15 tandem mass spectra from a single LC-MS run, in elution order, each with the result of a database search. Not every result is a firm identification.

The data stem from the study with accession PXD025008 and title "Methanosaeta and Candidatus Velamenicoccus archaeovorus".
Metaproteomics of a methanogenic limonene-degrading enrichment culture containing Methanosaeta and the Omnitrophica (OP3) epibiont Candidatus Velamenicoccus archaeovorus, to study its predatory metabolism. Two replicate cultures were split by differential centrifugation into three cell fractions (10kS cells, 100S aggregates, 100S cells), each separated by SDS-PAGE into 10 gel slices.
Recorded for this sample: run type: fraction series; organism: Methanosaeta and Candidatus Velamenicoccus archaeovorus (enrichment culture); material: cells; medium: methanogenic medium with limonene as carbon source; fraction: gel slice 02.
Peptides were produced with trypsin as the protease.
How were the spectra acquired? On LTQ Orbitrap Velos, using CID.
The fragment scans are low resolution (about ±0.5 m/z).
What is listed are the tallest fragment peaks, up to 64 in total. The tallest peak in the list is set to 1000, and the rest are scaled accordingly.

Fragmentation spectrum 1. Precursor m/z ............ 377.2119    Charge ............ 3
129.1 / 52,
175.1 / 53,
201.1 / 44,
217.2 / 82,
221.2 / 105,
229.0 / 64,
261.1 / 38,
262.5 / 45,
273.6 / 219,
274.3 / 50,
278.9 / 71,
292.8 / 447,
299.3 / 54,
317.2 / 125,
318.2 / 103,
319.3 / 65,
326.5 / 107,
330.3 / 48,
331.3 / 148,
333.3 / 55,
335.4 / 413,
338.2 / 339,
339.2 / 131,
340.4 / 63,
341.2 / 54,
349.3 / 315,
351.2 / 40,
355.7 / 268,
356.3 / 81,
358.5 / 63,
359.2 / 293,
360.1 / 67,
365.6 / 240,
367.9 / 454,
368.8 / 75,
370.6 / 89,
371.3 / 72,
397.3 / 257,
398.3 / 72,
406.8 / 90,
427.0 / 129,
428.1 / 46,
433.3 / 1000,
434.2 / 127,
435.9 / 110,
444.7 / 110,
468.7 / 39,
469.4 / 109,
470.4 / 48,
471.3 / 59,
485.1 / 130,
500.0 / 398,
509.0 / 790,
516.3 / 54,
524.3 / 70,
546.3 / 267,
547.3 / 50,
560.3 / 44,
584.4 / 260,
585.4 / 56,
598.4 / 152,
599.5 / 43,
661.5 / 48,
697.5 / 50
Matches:
#1 IKQVDLN[Deamidated]GNK, probability 90%
#2 IKQVDLNGN[Deamidated]K, probability 10%
Positional isomers that this scan does not fully resolve.
Molecular formula: C48H84N14O17
Calculated mass: 1128.6139 Da
Error: -0.0 ppm
Annotation for the leading candidate:
  433.3 y4
  509.0 y9++
  292.8 b5++
  349.3 b6++
  546.3 y5
  584.4 b5
  273.6 y5++
  331.3 y6++
  434.2 y4 13C
  444.7 y8++
  469.4 b4
  406.8 b7++
  217.2 y4++
  585.4 b5 13C
  697.5 b6
  547.3 y5 13C
  661.5 y6
  261.1 y2

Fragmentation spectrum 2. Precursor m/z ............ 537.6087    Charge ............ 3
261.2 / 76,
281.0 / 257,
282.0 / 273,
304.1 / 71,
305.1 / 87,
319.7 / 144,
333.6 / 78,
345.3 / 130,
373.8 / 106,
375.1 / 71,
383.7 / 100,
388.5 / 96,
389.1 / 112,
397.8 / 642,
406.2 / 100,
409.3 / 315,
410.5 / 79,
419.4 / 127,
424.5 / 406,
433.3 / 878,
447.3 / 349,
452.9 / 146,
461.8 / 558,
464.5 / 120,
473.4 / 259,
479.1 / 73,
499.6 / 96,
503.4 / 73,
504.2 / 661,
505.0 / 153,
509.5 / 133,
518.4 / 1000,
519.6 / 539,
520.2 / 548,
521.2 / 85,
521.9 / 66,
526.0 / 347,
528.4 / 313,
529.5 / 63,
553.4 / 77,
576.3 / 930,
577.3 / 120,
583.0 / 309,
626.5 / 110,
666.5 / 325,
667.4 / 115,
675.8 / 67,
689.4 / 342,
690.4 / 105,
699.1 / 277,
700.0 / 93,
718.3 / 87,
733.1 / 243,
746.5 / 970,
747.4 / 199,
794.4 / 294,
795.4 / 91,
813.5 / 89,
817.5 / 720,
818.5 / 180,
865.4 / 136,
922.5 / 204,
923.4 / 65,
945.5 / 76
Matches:
#1 ASHQEIQAGIESVNK, probability 99%
Molecular formula: C67H111N21O25
Calculated mass: 1609.8060 Da
Error: -1.1 ppm
Annotation:
  518.4 b10++
  746.5 y7
  576.3 y5
  433.3 b8++
  817.5 y8
  397.8 b7++
  461.8 b9++
  447.3 y4
  689.4 y6
  409.3 y8++
  583.0 b11++
  794.4 b7
  473.4 y9++
  733.1 b14++
  922.5 b9
  747.4 y7 13C
  818.5 y8 13C
  452.9 b9-H2O++
  865.4 b8
  509.5 b10-H2O++
  345.3 y6++
  464.5 y9-H2O++
  577.3 y5 13C
  626.5 b12++
  373.8 y7++
  690.4 y6 13C
  406.2 b4-H2O
  795.4 b7 13C
  333.6 b6++
  553.4 b5
  945.5 y9
  261.2 y2
  675.8 b13++
  923.4 b9 13C

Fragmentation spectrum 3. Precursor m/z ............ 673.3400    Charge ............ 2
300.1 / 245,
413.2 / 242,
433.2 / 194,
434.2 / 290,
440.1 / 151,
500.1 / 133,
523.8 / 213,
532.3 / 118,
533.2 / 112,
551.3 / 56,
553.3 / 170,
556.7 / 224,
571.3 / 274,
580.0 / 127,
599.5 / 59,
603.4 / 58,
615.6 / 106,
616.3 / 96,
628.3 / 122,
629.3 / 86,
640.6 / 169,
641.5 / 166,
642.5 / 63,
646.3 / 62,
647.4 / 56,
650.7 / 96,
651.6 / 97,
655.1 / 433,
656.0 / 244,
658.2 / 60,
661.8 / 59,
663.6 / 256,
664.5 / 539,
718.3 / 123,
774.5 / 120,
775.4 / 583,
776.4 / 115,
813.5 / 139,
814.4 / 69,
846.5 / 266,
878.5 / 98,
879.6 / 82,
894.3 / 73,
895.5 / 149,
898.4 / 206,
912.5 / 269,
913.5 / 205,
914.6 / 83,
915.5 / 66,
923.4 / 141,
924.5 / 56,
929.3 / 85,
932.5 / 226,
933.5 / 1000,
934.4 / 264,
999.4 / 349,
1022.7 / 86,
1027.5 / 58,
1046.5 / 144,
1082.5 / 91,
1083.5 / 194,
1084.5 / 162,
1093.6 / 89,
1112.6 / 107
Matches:
#1 DALISAGN[Deamidated]AVNSGR, probability 90%
#2 DALISAGNAVN[Deamidated]SGR, probability 10%
Positional isomers that this scan does not fully resolve.
Molecular formula: C54H92N18O22
Calculated mass: 1344.6634 Da
Error: +1.6 ppm
Annotation for the leading candidate:
  933.5 y10
  775.4 y8
  664.5 precursor-H2O++
  571.3 b6
  846.5 y9
  934.4 y10 13C
  300.1 b3
  413.2 b4
  523.8 y11++
  433.2 y4
  553.3 b6-H2O
  895.5 b10-H2O
  1046.5 y11
  718.3 y7
  628.3 b7
  532.3 y5
  776.4 y8 13C
  1027.5 b11
  603.4 y6

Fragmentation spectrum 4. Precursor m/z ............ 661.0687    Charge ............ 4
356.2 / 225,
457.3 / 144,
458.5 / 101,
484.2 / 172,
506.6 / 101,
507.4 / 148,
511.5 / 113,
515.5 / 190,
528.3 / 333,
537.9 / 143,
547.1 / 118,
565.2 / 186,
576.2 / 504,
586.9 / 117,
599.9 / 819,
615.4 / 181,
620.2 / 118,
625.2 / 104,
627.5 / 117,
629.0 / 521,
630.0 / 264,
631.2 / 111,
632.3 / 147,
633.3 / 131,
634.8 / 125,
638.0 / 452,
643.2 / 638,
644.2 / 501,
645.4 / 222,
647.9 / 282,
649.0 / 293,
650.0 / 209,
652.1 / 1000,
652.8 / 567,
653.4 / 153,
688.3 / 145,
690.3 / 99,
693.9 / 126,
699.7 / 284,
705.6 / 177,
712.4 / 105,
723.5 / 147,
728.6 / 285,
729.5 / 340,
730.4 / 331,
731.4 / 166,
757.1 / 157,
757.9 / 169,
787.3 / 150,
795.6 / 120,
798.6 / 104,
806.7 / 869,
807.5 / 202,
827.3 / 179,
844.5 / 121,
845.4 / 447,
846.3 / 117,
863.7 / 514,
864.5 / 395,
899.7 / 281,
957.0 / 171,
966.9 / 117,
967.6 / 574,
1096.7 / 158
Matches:
#1 INKEDVAISVKEEGVN[Deamidated]ADNSAAHTE, probability 55%
#2 INKEDVAISVKEEGVNADN[Deamidated]SAAHTE, probability 30%
Positional isomers that this scan does not fully resolve.
Annotation for the leading candidate:
  806.7 b15++
  729.5 y7
  528.3 y5
  728.6 b13++
  899.7 b17++
  356.2 b3
  615.4 y6
  957.0 b18++
  457.3 y4
  844.5 y8
  712.4 y7-NH3

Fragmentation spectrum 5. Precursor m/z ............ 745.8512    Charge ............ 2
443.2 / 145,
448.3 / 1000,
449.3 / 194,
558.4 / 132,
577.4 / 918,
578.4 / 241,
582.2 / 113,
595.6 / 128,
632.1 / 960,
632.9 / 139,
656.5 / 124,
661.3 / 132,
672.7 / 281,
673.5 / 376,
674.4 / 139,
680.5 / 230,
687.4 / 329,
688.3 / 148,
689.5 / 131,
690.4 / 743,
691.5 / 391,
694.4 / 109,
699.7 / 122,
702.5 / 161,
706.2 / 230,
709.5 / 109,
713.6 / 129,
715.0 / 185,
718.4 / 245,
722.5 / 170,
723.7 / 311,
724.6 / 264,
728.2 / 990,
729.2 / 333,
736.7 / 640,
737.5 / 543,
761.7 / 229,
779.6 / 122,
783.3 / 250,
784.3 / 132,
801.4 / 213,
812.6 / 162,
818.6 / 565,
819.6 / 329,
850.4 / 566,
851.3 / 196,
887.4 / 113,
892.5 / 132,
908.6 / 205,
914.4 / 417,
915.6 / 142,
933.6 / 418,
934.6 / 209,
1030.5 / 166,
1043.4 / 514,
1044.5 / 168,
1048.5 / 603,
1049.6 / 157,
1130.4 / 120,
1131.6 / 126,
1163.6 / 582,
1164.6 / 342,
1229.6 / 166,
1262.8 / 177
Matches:
#1 LDVDDN[Deamidated]GALESVSR, probability 98%
Molecular formula: C60H99N17O27
Calculated mass: 1489.6896 Da
Error: -1.2 ppm
Annotation:
  448.3 y4
  632.1 y12++
  577.4 y5
  690.4 y6
  736.7 precursor-H2O++
  1048.5 y10
  1163.6 y11
  818.6 y8
  1043.4 b10
  933.6 y9
  914.4 b9
  691.5 y6 13C
  1164.6 y11 13C
  819.6 y8 13C
  783.3 b8-H2O
  578.4 y5 13C
  801.4 b8
  934.6 y9 13C
  449.3 y4 13C
  1044.5 b10 13C
  1030.5 y10-H2O
  1229.6 b12
  1049.6 y10 13C
  443.2 b4
  915.6 b9 13C
  558.4 b5
  784.3 b8-H2O 13C
  1130.4 b11

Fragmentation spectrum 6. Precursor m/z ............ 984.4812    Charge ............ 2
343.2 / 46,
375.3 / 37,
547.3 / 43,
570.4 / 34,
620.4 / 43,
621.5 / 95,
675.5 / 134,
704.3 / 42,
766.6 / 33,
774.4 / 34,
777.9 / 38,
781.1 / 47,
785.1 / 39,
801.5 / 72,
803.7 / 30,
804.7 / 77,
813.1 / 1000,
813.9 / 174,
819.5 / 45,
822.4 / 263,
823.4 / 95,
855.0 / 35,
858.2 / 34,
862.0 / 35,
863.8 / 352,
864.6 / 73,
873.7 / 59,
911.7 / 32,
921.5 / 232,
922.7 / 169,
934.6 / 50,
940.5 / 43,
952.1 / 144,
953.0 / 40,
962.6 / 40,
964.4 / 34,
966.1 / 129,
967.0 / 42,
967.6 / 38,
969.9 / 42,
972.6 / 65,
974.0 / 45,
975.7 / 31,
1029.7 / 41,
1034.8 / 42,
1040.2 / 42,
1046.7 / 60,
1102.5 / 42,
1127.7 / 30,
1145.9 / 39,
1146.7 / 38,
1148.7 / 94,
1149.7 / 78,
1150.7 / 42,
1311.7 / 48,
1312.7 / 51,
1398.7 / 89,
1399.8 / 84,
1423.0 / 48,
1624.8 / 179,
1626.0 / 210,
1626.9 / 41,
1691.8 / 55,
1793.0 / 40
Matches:
#1 AGITPESYNIVM[Oxidation]QGDVTR isolated at M+1, probability 99%
Molecular formula: C83H135N23O30S
Calculated mass: 1965.9466 Da
Annotation:
  813.1 y14++
  863.8 y15++
  822.4 y7
  921.5 y8
  1626.0 y14 13C
  1624.8 y14
  675.5 y6
  823.4 y7 13C
  1148.7 y10
  1398.7 y12
  1399.8 y12 13C
  1149.7 y10 13C
  801.5 b8-H2O
  1046.7 b10
  1691.8 b16
  1311.7 y11
  343.2 b4
  819.5 b8
  547.3 y5
  1029.7 b10-NH3
  1793.0 b17
  375.3 y3
  1127.7 b11-H2O

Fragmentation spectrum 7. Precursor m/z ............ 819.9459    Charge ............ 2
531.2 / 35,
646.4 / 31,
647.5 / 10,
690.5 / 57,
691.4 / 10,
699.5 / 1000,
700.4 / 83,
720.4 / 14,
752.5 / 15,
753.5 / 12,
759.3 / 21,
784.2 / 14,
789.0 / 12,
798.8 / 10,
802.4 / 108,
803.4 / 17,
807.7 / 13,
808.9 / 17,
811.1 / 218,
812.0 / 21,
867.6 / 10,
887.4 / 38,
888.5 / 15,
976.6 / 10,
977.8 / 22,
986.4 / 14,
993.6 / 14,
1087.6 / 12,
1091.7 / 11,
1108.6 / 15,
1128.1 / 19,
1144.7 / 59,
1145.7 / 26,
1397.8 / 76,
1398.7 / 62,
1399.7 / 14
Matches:
#1 QIPGVGTVQLN[Deamidated]GGLER, probability 99%
Molecular formula: C70H119N21O24
Calculated mass: 1637.8737 Da
Error: +2.2 ppm
Annotation:
  699.5 y14++
  811.1 precursor-H2O++
  1397.8 y14
  1398.7 y14 13C
  1144.7 y11
  690.5 y14-H2O++
  887.4 y8
  531.2 y5
  646.4 y6
  1145.7 y11 13C
  759.3 y7
  888.5 y8 13C
  647.5 y6 13C

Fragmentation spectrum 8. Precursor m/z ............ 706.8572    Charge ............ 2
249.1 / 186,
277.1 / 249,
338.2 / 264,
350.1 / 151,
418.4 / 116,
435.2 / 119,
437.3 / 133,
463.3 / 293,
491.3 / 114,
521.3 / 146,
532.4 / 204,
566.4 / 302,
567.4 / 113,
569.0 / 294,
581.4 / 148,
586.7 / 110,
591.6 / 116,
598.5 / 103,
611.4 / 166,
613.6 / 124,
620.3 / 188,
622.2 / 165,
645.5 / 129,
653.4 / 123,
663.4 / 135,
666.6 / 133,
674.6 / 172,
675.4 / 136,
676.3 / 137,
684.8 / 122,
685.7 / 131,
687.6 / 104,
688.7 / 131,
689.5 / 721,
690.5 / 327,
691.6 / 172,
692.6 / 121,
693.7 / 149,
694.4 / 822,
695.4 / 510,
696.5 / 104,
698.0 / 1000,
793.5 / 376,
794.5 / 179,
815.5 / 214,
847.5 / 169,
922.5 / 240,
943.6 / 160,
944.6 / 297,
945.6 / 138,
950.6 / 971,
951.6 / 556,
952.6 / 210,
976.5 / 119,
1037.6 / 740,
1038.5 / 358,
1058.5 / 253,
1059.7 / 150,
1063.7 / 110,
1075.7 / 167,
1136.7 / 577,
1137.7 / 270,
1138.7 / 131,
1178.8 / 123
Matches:
#1 YLVDEVQQ[Deamidated]VYR, probability 95%
Molecular formula: C64H97N15O21
Calculated mass: 1411.6983 Da
Error: +1.1 ppm
Annotation:
  698.0 precursor-H2O++
  694.4 y5
  1037.6 y8
  1136.7 y9
  793.5 y6
  1038.5 y8 13C
  566.4 y4
  569.0 y9++
  463.3 a4
  1137.7 y9 13C
  338.2 y2
  1058.5 b9-NH3
  277.1 b2
  922.5 y7
  620.3 b5
  794.5 y6 13C
  847.5 b7
  1075.7 b9
  1059.7 b9-NH3 13C
  437.3 y3
  976.5 b8
  491.3 b4
  567.4 y4 13C

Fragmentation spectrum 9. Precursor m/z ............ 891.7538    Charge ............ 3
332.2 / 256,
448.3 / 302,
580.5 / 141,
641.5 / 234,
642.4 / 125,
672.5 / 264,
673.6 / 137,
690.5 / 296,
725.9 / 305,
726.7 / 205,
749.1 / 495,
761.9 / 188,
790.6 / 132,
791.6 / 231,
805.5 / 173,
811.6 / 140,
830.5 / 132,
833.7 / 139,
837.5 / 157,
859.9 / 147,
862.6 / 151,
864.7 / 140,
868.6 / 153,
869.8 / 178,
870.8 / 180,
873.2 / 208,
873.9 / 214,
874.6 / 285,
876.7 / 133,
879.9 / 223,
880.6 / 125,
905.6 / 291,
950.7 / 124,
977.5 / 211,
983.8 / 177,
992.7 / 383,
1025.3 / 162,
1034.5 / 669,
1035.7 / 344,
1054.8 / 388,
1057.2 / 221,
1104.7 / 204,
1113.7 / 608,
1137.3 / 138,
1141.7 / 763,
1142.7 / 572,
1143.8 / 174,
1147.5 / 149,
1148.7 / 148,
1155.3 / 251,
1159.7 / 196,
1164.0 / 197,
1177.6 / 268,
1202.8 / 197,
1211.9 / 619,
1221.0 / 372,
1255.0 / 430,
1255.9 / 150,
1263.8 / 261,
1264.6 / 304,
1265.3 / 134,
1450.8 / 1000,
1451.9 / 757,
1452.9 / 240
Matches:
#1 M[Oxidation]TIQTVTADSITMDIEDN[Deamidated]DITLSK isolated at M+1, probability 55%
#2 M[Oxidation]TIQTVTADSITMDIEDNDITLSK isolated at M+2, probability 35%
The 1 Da shift has two readings: isotope or deamidation.
Annotation for the leading candidate:
  448.3 y4
  690.5 b6
  1177.6 b11
  1263.8 y11 or b23++
  791.6 y7 or b7
  977.5 b9
  1164.0 b21++
  1159.7 b11-H2O
  862.6 b8

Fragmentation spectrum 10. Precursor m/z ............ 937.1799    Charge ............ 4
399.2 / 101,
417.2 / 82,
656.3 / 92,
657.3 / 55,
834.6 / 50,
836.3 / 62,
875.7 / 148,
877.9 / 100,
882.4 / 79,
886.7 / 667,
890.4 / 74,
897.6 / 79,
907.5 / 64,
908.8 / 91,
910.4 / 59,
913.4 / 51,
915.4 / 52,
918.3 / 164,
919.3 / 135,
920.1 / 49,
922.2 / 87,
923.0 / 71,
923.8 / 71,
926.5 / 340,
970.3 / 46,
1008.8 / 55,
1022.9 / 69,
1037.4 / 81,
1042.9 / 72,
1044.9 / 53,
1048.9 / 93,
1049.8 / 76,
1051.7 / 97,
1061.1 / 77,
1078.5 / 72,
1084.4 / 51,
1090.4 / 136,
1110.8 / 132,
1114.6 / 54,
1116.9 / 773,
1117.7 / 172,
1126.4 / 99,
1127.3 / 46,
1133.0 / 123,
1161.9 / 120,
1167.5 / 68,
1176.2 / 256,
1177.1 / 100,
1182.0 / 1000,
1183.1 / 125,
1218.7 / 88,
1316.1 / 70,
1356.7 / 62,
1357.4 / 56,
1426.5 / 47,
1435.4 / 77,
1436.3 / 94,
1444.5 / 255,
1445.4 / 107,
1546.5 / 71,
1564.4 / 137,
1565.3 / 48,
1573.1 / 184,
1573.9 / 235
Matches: unidentified

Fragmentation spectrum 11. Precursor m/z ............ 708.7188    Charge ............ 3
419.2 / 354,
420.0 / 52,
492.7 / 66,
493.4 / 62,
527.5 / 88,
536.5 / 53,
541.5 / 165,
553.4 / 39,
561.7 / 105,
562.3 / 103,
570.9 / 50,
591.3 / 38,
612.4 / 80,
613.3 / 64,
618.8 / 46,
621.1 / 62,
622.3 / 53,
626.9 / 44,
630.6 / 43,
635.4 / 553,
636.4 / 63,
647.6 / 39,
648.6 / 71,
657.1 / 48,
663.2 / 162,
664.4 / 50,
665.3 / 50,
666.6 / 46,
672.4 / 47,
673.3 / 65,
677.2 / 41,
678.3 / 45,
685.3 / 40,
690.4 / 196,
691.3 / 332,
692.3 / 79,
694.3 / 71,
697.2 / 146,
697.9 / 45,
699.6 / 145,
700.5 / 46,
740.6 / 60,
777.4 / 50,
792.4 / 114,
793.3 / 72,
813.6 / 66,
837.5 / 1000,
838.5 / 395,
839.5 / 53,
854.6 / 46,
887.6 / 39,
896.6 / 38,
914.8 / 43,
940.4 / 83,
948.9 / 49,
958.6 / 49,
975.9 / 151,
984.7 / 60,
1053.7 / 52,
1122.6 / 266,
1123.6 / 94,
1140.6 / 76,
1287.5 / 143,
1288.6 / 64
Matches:
#1 NN[Deamidated]GLVVSSPALSFPQAPVGIR, probability 70%
#2 N[Deamidated]NGLVVSSPALSFPQAPVGIR, probability 25%
Positional isomers that this scan does not fully resolve.
Annotation for the leading candidate:
  837.5 y8
  635.4 b13-H2O++
  838.5 y8 13C
  419.2 y8++
  1122.6 b12-H2O
  541.5 y5
  975.9 b20++
  1287.5 b13
  792.4 b16++
  561.7 b12-H2O++
  1123.6 b12-H2O 13C
  527.5 b11++ or y10-H2O++
  940.4 b10
  612.4 y6
  1140.6 b12
  813.6 y16++
  1288.6 b13 13C
  984.7 y9
  740.6 y7
  536.5 y10++
  570.9 b12++
  685.3 b7

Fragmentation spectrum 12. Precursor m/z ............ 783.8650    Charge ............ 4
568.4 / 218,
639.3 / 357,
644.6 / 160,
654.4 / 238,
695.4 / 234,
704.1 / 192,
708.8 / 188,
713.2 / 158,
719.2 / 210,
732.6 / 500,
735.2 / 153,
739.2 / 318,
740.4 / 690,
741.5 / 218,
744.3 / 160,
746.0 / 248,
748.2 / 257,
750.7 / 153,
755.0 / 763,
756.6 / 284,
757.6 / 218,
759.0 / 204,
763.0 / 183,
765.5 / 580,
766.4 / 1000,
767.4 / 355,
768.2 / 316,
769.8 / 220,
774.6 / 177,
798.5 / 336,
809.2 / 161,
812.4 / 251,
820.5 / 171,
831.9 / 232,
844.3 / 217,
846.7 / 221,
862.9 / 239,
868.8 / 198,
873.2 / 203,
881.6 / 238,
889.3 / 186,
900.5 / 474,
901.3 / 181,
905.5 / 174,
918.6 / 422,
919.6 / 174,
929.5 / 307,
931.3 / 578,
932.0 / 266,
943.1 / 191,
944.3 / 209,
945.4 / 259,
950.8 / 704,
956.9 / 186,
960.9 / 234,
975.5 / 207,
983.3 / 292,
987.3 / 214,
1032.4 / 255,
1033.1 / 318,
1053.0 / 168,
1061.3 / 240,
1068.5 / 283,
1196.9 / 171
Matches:
#1 TYPESQVLSEM[Oxidation]DN[Deamidated]LLNNVGGDVTATYER, probability 30%
#2 TYPESQVLSEM[Oxidation]DNLLNNVGGDVTATYER isolated at M+1, probability 30%
#3 TYPESQVLSEM[Oxidation]DNLLN[Deamidated]NVGGDVTATYER, probability 10%
#4 TYPESQVLSEM[Oxidation]DNLLNN[Deamidated]VGGDVTATYER, probability 5%
Annotation for the leading candidate:
  755.0 y14++
  740.4 y6
  900.5 b8-H2O
  918.6 b8
  639.3 y5
  1033.1 b18++
  1068.5 y10
  741.5 y6 13C
  568.4 y4
  901.3 b8-H2O 13C
  919.6 b8 13C

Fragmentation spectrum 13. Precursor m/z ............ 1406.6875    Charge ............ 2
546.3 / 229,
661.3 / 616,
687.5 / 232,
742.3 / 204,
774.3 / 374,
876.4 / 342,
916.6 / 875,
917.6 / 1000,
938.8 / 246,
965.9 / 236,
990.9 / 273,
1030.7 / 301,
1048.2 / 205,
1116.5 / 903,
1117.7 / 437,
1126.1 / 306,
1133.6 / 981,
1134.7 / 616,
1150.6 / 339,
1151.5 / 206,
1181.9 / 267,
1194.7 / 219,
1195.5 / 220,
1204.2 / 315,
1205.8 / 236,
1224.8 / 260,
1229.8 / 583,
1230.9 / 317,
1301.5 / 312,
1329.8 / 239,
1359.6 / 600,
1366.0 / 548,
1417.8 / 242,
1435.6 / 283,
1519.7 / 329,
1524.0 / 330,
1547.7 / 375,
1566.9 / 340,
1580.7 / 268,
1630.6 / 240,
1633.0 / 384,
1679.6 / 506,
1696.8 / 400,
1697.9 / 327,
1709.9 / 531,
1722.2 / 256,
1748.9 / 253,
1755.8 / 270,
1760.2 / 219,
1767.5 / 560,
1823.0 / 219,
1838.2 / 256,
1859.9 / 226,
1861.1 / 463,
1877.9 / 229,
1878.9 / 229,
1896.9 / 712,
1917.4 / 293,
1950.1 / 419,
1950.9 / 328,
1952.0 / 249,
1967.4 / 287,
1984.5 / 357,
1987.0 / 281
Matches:
#1 TVTSGTPLAM[Oxidation]EEGYELSIAAIDIDGNK isolated at M+1, probability 90%
Molecular formula: C120H195N29O46S
Calculated mass: 2810.3532 Da
Annotation:
  1116.5 y11
  916.6 y9
  661.3 y6
  1229.8 y12
  1117.7 y11 13C
  774.3 y7
  1230.9 y12 13C
  1435.6 b14-H2O
  1878.9 b18-H2O 13C
  1877.9 b18-H2O
  546.3 y5

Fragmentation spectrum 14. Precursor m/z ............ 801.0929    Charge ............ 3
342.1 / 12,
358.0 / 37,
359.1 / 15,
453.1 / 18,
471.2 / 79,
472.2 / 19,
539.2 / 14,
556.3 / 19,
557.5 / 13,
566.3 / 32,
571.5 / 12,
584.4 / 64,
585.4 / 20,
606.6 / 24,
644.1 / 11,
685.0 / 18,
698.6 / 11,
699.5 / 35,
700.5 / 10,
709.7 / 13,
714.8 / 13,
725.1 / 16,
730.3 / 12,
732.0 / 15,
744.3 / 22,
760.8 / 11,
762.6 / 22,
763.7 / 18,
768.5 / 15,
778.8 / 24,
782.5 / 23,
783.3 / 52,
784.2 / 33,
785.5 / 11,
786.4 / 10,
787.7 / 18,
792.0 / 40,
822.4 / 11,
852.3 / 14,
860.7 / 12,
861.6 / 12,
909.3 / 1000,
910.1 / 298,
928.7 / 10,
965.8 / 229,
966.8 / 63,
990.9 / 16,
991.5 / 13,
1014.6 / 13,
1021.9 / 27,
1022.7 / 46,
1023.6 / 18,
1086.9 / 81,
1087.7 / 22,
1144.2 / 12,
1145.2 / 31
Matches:
#1 LDELLPQEEDYKEVQVLLAR isolated at M+1, probability 85%
#2 LDELLPQEEDYKEVQ[Deamidated]VLLAR, probability 5%
The 1 Da shift has two readings: isotope or deamidation.
Molecular formula: C107H174N26O36
Calculated mass: 2399.2584 Da
Annotation for the leading candidate:
  909.3 y15++
  965.8 y16++
  1086.9 y18++
  471.2 b4
  584.4 b5
  358.0 b3
  699.5 y6
  566.3 b5-H2O
  606.6 y15+++
  585.4 b5 13C
  700.5 y6 13C

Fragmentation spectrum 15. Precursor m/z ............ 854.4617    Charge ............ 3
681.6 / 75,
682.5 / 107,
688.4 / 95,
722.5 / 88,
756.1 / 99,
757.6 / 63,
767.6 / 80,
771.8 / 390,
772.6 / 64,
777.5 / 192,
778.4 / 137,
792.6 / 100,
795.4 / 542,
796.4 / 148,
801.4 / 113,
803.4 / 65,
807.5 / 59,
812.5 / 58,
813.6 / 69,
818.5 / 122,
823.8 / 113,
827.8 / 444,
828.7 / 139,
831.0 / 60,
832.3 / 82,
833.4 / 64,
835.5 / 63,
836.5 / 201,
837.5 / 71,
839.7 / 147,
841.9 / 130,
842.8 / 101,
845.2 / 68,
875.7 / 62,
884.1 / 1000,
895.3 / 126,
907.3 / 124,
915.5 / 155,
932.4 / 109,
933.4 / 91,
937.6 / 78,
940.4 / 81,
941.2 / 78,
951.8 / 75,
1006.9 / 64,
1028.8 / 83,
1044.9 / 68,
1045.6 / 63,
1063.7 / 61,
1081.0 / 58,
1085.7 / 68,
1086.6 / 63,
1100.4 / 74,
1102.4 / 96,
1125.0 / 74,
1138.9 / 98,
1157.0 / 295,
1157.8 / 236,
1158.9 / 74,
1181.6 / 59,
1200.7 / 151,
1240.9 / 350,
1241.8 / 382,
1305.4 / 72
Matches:
#1 ERPDALLPNLGGQN[Deamidated]GLNLSLELAR, probability 95%
Molecular formula: C110H185N33O37
Calculated mass: 2560.3609 Da
Error: +0.9 ppm
Annotation:
  884.1 y17++
  795.4 b7
  777.5 b7-H2O
  915.5 y8
  1200.7 y11
  796.4 b7 13C
  823.8 b16++
  801.4 y7
  1138.9 y22++
  1102.4 b21++
  688.4 y6
  940.4 y18++
  767.6 b15++
  937.6 b18++
  681.6 b13++
  1085.7 y10
  835.5 y16++